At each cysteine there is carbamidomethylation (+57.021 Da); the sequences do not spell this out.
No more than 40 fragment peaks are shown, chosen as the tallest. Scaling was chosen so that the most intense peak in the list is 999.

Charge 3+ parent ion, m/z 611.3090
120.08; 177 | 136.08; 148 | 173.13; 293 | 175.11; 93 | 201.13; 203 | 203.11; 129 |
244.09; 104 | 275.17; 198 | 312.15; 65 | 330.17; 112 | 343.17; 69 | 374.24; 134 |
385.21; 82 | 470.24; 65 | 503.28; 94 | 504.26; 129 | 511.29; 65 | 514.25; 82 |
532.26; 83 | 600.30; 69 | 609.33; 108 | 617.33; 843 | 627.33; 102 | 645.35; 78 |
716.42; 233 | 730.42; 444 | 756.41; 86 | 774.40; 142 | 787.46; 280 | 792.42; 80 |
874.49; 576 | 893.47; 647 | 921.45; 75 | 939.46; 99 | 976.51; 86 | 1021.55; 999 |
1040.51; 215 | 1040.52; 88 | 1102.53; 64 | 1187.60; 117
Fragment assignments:
120.08: imm(F)
136.08: imm(Y)
173.13: internal-SL-CO
175.11: a2
201.13: internal-SL
203.11: b2
244.09: internal-NE
275.17: y3
330.17: internal-SLE
374.24: y4
385.21: b4-H2O
503.28: y5
514.25: b5-H2O
532.26: b5
600.30: y6-NH3
617.33: y6
627.33: b6-H2O
645.35: b6
730.42: y7
774.40: b7-H2O
792.42: b7
893.47: y8
921.45: b8-H2O
939.46: b8
976.51: y9-CH4SO
1040.51: y9
1102.53: b9
1187.60: y10
Shortlist:
1) TTSLELFM(ox)YLNEVAGK [0.99]
PTMs: oxidation on M8 | Error: -1.2 ppm | Matched intensity: 64% | Bonds covered: 10 of 15 | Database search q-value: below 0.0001 | Residues the ladder does not order: S3-E5, A14-K16

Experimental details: Digestion enzyme: trypsin.